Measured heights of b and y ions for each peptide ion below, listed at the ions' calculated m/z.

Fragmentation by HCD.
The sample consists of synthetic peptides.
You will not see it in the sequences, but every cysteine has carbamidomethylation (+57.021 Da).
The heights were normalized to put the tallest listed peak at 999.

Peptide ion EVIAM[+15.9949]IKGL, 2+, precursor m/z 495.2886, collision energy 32
132.10	70 y1
189.12	100 y2
229.12	420 b2
289.17	20 y5^2
317.22	579 y3
324.69	120 y6^2
342.20	40 b3
381.23	130 y7^2
413.24	20 b4
430.30	310 y4
560.27	20 b5
577.34	400 y5
648.37	999 y6
761.46	360 y7
860.53	10 y8

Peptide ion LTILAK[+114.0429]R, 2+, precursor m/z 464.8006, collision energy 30
175.12	90 y1
215.14	300 b2
301.19	40 y4^2
328.22	50 b3
357.73	70 y5^2
408.26	30 y6^2
417.26	110 y2
488.29	639 y3
601.38	999 y4
714.46	809 y5
815.51	310 y6

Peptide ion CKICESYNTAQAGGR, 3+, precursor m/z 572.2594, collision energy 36
175.12	140 y1
289.13	120 b2
289.16	330 y3
360.20	749 y4
402.22	230 b3
488.26	999 y5
559.29	759 y6
562.25	70 b4
578.74	80 b9^2
660.34	430 y7
691.29	100 b5
774.39	350 y8
778.32	250 b6
941.39	140 b7